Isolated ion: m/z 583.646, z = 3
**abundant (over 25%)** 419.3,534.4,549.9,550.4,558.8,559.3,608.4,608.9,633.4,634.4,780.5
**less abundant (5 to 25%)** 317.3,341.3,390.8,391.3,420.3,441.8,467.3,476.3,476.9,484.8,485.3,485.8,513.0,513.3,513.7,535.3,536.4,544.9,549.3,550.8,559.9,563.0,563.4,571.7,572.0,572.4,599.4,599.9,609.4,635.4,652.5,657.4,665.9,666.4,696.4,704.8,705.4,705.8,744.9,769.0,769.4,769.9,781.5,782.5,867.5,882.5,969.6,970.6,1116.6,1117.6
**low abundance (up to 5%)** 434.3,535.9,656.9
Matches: {"KLVPDVETSFVDPFR": "very high"}
Modified residues: none
Theoretical neutral mass: 1747.9145 Da
Cleavages seen: 8 of 14
Source protein: Glutamine synthetase (Blon_1893, B7GTQ8)
Position in protein: 71-85
Explained peaks: [(317.3, "y5++"), (341.3, "b3"), (390.8, "y6++"), (419.3, "y3"), (434.3, "y7++"), (441.8, "b8++"), (484.8, "y8++"), (534.4, "y4"), (535.3, "y4 isotope"), (549.3, "y9++"), (558.8, "b10++"), (608.4, "b11++"), (633.4, "y5"), (634.4, "y5 isotope"), (652.5, "b6"), (665.9, "b12++"), (704.8, "y12++"), (780.5, "y6"), (867.5, "y7"), (882.5, "b8"), (969.6, "b9"), (970.6, "b9 isotope"), (1116.6, "b10"), (1117.6, "b10 isotope")]

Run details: The study covers Bifidobacterium longum subsp. infantis and Bifidobacterium longum subsp. infantis ATCC 15697 = JCM 1222 = DSM 20088. Proteins were cut into peptides with trypsin. Acquisition instrument: Orbitrap Fusion. MS2 resolution: low (0.5 m/z tolerance).